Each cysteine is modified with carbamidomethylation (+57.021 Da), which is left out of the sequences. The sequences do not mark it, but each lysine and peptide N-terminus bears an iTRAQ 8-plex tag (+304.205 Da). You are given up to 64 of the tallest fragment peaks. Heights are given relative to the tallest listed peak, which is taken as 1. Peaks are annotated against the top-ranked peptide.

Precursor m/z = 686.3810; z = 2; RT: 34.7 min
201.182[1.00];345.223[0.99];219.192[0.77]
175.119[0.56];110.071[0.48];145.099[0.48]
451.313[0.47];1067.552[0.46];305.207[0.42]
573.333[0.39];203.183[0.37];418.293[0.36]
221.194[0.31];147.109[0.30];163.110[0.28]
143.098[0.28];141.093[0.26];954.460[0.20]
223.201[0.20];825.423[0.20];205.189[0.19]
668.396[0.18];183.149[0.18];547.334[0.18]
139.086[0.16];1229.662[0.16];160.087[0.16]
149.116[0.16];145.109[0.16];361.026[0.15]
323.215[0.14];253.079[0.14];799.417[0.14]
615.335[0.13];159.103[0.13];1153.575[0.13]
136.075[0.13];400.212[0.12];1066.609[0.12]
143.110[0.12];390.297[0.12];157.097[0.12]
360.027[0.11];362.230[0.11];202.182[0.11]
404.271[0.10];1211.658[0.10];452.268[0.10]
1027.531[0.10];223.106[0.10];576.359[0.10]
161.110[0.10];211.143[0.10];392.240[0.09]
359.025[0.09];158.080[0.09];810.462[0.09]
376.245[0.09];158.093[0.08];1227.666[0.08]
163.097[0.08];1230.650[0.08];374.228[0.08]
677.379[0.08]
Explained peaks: y1 = 175.119 | y3 = 345.223 | y5 = 573.333 | y7 = 825.423 | y8 = 954.460 | b1 = 418.293 | b2 = 547.334 | b4 = 799.417 | b4^2+ = 400.212 | b6 = 1027.531 | y1-NH3 = 158.093 | a1 = 390.297 | precursor-H2O^2+ = 677.379 | immonium H = 110.071
Proposed sequence: LEHDLDGLR, 50%; alternatively LEHDIDGLR, 50%
The sequence fits with Ile and with Leu.
Precursor neutral mass: 1370.747 Da

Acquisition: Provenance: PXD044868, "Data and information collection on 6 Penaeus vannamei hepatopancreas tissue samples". organism=Penaeus vannamei. Sample conditions: material: hepatopancreas; treatment: white spot syndrome virus infection; time: 12 h post infection. Protease: trypsin. The peptides were measured on Q Exactive HF.